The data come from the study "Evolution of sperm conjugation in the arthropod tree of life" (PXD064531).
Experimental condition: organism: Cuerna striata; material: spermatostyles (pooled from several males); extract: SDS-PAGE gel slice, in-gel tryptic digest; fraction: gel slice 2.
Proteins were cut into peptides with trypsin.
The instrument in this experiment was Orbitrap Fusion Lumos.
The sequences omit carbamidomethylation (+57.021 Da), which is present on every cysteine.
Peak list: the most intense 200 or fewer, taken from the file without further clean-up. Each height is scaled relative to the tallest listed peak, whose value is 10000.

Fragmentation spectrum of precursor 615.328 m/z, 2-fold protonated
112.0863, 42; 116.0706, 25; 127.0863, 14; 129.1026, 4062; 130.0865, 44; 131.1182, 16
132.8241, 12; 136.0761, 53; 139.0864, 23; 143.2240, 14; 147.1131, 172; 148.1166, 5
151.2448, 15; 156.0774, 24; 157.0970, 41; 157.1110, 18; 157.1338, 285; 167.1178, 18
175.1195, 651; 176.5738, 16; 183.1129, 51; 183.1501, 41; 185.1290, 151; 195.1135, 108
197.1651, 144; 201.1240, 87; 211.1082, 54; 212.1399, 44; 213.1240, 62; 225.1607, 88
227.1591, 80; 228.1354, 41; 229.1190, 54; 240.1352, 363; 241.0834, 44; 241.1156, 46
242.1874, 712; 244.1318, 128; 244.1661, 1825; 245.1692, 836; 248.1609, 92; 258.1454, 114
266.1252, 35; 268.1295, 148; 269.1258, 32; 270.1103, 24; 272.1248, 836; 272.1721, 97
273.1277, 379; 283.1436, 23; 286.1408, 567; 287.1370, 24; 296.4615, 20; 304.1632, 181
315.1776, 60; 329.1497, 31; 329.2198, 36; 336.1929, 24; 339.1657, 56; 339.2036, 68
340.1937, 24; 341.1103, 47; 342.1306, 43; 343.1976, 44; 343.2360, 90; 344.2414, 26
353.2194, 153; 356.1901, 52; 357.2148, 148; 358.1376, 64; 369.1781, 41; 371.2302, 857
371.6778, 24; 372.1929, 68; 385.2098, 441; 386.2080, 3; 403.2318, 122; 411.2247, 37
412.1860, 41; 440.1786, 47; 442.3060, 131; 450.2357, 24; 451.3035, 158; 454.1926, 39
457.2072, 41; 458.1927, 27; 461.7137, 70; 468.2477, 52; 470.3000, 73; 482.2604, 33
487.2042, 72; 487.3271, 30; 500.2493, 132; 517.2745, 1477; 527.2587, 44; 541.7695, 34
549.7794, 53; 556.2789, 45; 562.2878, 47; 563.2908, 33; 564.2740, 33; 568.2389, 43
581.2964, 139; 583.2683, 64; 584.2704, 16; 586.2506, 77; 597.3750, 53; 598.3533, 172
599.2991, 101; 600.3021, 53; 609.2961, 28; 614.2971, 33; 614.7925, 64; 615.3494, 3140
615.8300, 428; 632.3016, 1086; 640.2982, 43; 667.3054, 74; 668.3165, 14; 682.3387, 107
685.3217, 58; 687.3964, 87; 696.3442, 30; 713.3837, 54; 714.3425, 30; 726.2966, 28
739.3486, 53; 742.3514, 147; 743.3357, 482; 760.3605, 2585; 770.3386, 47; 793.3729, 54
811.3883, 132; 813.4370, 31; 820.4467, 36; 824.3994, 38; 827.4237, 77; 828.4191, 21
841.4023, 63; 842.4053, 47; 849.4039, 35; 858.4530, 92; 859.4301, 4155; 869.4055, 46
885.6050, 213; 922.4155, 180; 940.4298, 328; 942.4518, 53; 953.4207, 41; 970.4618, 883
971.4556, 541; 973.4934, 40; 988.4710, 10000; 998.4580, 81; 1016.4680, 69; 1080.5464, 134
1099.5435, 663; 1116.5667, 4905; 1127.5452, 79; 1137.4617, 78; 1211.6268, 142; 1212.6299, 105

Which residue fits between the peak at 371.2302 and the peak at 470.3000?
The interval measures 99.0698 and matches valine (V), residue mass 99.0684.

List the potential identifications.
IKEVQDNVER
Est. probability: 0.99
Runners-up: nothing close

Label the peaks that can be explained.
112.0863 immonium R-NH3
175.1195 y1+
201.1240 internal-EV-CO
211.1082 internal-EV-H2O
225.1607 b2-NH3+
228.1354 internal-VQ
229.1190 internal-EV
240.1352 internal-KE-H2O
242.1874 b2+
258.1454 internal-KE
287.1370 y2-NH3+
304.1632 y2+
339.2036 internal-KEV-H2O
343.2360 a3+
344.2414 a3+ isotope
353.2194 b3-H2O+
357.2148 internal-KEV
358.1376 internal-QDN
371.2302 b3+
371.6778 y6-H2O++
386.2080 y3-NH3+
403.2318 y3+
442.3060 a4+
457.2072 internal-VQDN
458.1927 internal-DNVE
470.3000 b4+
500.2493 y4-NH3+
517.2745 y4+
549.7794 y9-H2O++
598.3533 b5+
632.3016 y5+
713.3837 b6+
742.3514 y6-H2O+
743.3357 y6-NH3+
760.3605 y6+
827.4237 b7+
859.4301 y7+
970.4618 y8-H2O+
988.4710 y8+
1099.5435 y9-NH3+
1116.5667 y9+

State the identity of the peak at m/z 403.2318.
m/z 403.2318 is labelled y3+, which refers to the last 3 residues (VER), charge 1+.

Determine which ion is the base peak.
The peak at m/z 988.4710 comes from y8+, that is, the last 8 residues (EVQDNVER), charge 1+.

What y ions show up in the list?
y1, y2, y3, y4, y5, y6, y7, y8 and y9.